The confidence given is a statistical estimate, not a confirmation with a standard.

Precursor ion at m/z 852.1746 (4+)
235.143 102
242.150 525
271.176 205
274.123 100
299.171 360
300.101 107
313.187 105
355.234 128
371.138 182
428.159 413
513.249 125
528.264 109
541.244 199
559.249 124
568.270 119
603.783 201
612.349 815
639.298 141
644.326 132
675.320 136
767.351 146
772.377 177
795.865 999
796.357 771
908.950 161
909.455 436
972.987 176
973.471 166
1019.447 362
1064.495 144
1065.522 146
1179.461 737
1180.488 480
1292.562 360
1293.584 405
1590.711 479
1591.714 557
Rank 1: EMGAGLYVGWAAAALQLLGGALLC(cam)C(cam)SC(cam)PPRDK
Confidence: 90%
Could also be: none found
Modifications: carbamidomethylation on C24, carbamidomethylation on C25 and carbamidomethylation on C27
Elemental formula: C148H237N41O43S4
Mass error: +5.6 ppm
Matched intensity: 67%
Bond coverage: 11 of 31
Source protein: Claudin-3 (Cldn3, Q9Z0G9)
Observed mass: 3404.669 Da
Order not fixed by the main ion series: E1-L6, Y7-W10, A11-L15, G20-L22, C25-S26, P28-K32
Assigned peaks: 795.865 y14²⁺, 612.349 y5, 1179.461 y9, 1591.714 y14 iso1, 242.150 LQ internal, 1590.711 y14, 428.159 b5-H2O, 1019.447 y8, 299.171 GAGL internal, 1292.562 y10, 541.244 b6-H2O, 371.138 b4-H2O, 772.377 y6, 972.987 y17²⁺, 908.950 y16²⁺, 767.351 y13²⁺, 1064.495 b10, 355.234 LQL internal, 559.249 b6, 300.101 b3-H2O, 313.187 ALQ internal, 274.123 LC(cam) internal

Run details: In terms of species, the sample is from Mus musculus. Experimental condition: strain: GAN-KP gastric cancer cells; material: extracellular vesicles from conditioned medium. The enzyme used for digestion was trypsin. The instrument used was Q Exactive.